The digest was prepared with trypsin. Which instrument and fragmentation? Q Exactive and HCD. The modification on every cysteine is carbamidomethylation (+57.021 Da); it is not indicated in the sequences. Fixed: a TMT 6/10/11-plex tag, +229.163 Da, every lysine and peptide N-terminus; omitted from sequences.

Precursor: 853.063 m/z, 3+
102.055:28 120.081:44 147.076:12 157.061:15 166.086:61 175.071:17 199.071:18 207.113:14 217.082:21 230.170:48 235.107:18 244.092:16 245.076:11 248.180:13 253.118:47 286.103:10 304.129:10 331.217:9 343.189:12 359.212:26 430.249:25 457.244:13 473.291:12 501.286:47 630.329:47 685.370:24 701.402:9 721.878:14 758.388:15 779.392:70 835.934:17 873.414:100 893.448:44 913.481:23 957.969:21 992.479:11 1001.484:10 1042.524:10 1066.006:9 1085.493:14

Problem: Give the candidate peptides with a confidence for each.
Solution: EAAEQDPDKDIDESESSSF
Reliability: 99%

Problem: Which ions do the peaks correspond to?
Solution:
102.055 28 imm. E
120.081 44 imm. F
147.076 12 internal-SS-CO
157.061 15 internal-SS-H2O
166.086 61 y1
175.071 17 internal-SS
199.071 18 internal-ES-H2O
207.113 14 unassigned
217.082 21 internal-ES
230.170 48 cleaved tag
235.107 18 y2-H2O
244.092 16 internal-QD
245.076 11 internal-DE
248.180 13 unassigned
253.118 47 y2
286.103 10 unassigned
304.129 10 unassigned
331.217 9 a1
343.189 12 unassigned
359.212 26 b1
430.249 25 b2
457.244 13 unassigned
473.291 12 a3
501.286 47 b3
630.329 47 b4
685.370 24 internal-DPDK
701.402 9 internal-DKDI
721.878 14 b9^2+
758.388 15 b5
779.392 70 b10^2+
835.934 17 b11^2+
873.414 100 b6
893.448 44 b12^2+
913.481 23 internal-PDKDID
957.969 21 b13^2+
992.479 11 b14-H2O^2+
1001.484 10 b14^2+
1042.524 10 unassigned
1066.006 9 b15^2+
1085.493 14 b8